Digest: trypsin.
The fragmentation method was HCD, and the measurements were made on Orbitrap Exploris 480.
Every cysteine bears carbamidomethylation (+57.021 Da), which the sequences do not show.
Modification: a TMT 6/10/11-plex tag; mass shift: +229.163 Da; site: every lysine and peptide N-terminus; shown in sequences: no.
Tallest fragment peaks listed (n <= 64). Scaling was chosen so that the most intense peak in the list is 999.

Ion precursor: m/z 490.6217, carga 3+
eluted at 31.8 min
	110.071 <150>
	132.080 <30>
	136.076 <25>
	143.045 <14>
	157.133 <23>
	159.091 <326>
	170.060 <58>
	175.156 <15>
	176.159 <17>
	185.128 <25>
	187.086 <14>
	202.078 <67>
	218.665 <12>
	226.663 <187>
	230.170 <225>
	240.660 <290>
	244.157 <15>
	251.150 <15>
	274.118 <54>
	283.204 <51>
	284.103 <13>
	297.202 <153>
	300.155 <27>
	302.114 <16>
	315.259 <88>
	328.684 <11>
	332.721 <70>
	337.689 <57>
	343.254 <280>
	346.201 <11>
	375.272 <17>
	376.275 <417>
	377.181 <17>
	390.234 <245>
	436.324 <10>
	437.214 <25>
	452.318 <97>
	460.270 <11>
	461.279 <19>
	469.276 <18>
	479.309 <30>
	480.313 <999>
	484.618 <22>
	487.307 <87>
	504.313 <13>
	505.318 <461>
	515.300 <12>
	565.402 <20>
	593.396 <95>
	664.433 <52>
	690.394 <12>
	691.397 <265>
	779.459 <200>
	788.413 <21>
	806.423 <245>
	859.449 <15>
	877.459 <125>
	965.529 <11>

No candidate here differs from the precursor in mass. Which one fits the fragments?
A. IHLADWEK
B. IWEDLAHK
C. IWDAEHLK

A
b and y ion matches: 15 for A, 2 for B and 2 for C.

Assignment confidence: firm
Assignments:
480.313	b(2)
505.318	y(2)
376.275	y(1)
159.091	imm. W
240.660	b(2)++
343.254	b(1)
691.397	y(3)
806.423	y(4)
390.234	b(5)++
230.170	cleaved tag
779.459	b(5)
297.202	b(3)++
110.071	imm. H
877.459	y(5)
452.318	a(2)
593.396	b(3)
315.259	a(1)
487.307	y(2)-H2O
332.721	b(4)++
337.689	y(3)-NH3++
274.118	int. DW-CO
664.433	b(4)
300.155	int. LAD
185.128	int. LA
437.214	int. HLAD
157.133	int. LA-CO
484.618	parent-H2O+++
788.413	y(4)-H2O
565.402	a(3)
302.114	int. DW
251.150	int. HL
244.157	y(2)-H2O++
859.449	y(5)-H2O
346.201	y(3)++